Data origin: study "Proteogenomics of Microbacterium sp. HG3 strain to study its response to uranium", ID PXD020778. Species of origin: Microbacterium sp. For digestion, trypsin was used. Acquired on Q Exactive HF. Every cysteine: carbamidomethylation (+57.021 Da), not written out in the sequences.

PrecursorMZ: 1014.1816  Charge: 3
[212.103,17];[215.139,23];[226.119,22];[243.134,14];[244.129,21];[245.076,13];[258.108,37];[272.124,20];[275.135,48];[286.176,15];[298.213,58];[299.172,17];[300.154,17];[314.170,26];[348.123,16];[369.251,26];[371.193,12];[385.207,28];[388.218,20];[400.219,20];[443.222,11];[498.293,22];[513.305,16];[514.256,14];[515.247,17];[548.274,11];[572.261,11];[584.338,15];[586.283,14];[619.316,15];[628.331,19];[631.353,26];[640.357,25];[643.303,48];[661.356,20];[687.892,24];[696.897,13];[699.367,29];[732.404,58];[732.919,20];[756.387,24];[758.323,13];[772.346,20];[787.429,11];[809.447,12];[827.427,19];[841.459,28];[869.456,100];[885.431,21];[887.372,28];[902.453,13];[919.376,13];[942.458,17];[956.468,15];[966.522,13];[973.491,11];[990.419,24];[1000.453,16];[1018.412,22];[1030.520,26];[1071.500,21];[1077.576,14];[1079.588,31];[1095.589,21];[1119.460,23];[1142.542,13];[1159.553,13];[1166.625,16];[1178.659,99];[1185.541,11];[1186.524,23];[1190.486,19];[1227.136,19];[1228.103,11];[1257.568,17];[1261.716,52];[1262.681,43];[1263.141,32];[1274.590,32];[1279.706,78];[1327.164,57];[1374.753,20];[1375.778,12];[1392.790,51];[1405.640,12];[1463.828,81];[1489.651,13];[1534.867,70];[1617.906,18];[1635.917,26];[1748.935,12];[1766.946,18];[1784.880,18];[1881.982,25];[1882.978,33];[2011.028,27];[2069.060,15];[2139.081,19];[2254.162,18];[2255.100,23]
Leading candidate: AILAEYAHPLVTLAATMDEGADKAAELANA (very high, 99%)
PTMs: none
Formula: C133H214N34O45S
Calculated monoisotopic mass: 3039.5223 Da
Precursor error: +0.2 ppm
Intensity explained: 65%
Protein: Succinate--CoA ligase [ADP-forming] subunit beta (sucC, A0AAD3X1V0)
Location: 359-388
Residues the ladder does not order: A1-L3, P9-L10, K23-A24, A25-E26, A28-A30
Fragment ions: 215.139 int TL; 243.134 int EL; 244.129 int DK; 245.076 int DE; 258.108 y3-NH3; 272.124 int AAE; 275.135 y3; 286.176 int TLA; 298.213 b3; 299.172 int LAN; 314.170 int LAE; 348.123 int TMD; 369.251 b4; 371.193 y4-NH3; 385.207 int AAEL; 388.218 y4; 400.219 int KAAE; 443.222 y9-NH3++; 498.293 b5; 631.353 b12-H2O++; 640.357 b12++; 661.356 b6; 687.892 b13-H2O++; 696.897 b13++; 732.404 b7; 787.429 y8; 809.447 b16-H2O++; 841.459 a8; 869.456 b8; 885.431 y9-NH3; 902.453 y9; 956.468 y10-NH3; 973.491 y10; 1030.520 y11; 1079.588 b10; 1142.542 y12-NH3; 1159.553 y12; 1178.659 b11; 1227.136 b24++; 1257.568 y13-NH3; 1274.590 y13; 1279.706 b12; 1327.164 b26++; 1392.790 b13; 1405.640 y14; 1463.828 b14; 1489.651 y15-NH3; 1534.867 b15; 1617.906 b16-H2O; 1635.917 b16; 1748.935 b17-H2O; 1766.946 b17; 1881.982 b18; 1882.978 b18 M+1; 2011.028 b19; 2139.081 b21